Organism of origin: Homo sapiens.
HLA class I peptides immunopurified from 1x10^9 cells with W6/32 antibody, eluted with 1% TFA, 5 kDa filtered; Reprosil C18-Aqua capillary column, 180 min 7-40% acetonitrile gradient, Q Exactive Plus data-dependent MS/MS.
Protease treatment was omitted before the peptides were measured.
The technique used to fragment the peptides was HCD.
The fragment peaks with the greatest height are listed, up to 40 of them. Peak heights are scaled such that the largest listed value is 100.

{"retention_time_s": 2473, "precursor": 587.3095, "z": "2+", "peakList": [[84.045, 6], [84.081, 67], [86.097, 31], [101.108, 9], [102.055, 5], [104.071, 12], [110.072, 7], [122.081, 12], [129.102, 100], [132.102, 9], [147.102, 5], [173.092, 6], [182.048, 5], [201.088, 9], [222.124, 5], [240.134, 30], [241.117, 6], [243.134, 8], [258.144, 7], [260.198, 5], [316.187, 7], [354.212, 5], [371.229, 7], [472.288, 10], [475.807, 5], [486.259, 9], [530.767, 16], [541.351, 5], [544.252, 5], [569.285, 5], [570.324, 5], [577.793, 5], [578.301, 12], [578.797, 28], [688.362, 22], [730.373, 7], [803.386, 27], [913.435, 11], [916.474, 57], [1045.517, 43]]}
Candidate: KELDTDRPSL
Match probability: 99%
Theoretical neutral mass: 1172.6037 Da
Precursor error: +0.6 ppm
Residues the ladder does not order: T5-D6, P8-S9
What each peak is: 84.08 (imm. K-NH3), 916.47 (y8+), 1045.52 (y9+), 86.10 (imm. L/I), 240.13 (b2-H2O+), 578.80 (p-NH3++), 803.39 (y7+), 688.36 (y6+), 578.30 (p-H2O++), 472.29 (y4+), 132.10 (y1+), 486.26 (b4+), 101.11 (a1+), 243.13 (int EL), 258.14 (b2+), 316.19 (y3+), 371.23 (b3+), 84.05 (imm. E-H2O), 241.12 (b2-NH3+), 102.06 (imm. E)